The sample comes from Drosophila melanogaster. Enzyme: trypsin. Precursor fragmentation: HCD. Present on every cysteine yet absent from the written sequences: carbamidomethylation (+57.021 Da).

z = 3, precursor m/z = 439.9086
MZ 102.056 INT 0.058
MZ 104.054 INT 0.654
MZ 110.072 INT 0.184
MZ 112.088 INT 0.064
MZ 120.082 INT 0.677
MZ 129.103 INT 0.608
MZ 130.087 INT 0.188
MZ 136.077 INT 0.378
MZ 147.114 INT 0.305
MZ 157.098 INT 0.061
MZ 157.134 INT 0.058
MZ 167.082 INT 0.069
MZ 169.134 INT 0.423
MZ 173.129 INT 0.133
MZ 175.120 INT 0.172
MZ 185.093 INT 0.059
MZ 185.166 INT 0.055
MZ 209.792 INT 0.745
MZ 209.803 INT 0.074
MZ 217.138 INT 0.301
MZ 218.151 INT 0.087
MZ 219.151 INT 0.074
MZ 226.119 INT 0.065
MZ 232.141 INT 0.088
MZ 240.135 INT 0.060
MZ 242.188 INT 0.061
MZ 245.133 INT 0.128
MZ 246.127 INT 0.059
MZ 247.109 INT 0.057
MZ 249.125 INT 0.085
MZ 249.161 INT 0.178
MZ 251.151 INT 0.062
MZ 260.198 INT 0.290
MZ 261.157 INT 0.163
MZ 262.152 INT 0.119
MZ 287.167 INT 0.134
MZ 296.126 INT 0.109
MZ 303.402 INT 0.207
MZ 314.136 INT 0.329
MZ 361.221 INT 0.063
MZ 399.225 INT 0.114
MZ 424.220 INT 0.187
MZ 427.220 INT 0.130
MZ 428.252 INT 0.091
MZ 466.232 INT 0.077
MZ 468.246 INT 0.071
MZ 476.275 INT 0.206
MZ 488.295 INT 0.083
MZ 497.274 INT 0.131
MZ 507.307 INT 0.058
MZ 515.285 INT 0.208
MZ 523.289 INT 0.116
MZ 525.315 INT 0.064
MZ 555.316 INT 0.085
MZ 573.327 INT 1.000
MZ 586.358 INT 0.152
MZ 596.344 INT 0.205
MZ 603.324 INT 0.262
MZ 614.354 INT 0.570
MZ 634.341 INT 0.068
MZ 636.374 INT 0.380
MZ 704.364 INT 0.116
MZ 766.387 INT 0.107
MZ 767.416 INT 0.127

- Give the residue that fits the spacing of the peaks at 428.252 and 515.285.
  A gap of 87.033 fits serine (S), residue mass 87.032.

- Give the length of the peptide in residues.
  12 residues.

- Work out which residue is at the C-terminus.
  That is lysine (K).

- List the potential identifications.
  KGELSVMPSEIK
ID confidence: 0.99

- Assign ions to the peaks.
  - y1, 147.114
- y2, 260.198
- y4, 476.275
- y5, 573.327
- y5^2+, 287.167
- y6, 704.364
- b4, 428.252
- b5, 515.285
- b6, 614.354
- y1-18, 129.103
- y1-17, 130.087
- y2-18, 242.188
- y5-18, 555.316
- b5-18, 497.274
- b6-18, 596.344
- a6, 586.358
- internal PSE-18, 296.126
- internal PSE, 314.136
- internal PSEI, 427.220
- imm. E, 102.056
- imm. M, 104.054